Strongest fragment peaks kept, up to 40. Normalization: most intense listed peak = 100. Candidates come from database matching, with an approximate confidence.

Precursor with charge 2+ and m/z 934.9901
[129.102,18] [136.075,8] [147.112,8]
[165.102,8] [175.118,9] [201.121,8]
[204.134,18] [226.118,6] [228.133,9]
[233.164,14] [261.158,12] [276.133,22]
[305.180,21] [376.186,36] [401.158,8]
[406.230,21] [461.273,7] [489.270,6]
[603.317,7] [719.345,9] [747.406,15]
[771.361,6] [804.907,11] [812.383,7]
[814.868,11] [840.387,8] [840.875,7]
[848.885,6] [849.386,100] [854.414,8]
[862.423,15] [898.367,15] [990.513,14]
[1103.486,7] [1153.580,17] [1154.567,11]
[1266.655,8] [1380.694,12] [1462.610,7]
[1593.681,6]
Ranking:
- FLDINLYKDNNITTGK (prob. 0.99)
Mods: none
Calculated mass: 1867.9680 Da
Precursor mass error: -1.2 ppm
Matched intensity: 50%
Protein match: CTP synthase 2 (CTPS2, Q9NRF8)
Position in protein: 77-92
Residues the ladder does not order: F1-L2, N10-I12
Peaks accounted for: {"129.102": "y1-H2O+", "136.075": "imm(Y)", "147.112": "y1+", "204.134": "y2+", "228.133": "int. IN", "233.164": "a2+", "261.158": "b2+", "305.180": "y3+", "376.186": "b3+", "406.230": "y4+", "461.273": "a4+", "489.270": "b4+", "603.317": "b5+", "747.406": "y7+", "804.907": "y14++", "862.423": "y8+", "990.513": "y9+", "1153.580": "y10+", "1266.655": "y11+", "1380.694": "y12+"}

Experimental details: In terms of species, the sample is from Homo sapiens. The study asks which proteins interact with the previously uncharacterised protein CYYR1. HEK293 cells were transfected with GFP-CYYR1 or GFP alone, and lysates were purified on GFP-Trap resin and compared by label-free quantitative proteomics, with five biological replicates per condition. Sample details: strain: HEK293; material: cell lysate; extract: GFP-Trap affinity pull-down. enzyme=trypsin. The fragmentation method was HCD, and the measurements were made on Q Exactive HF-X.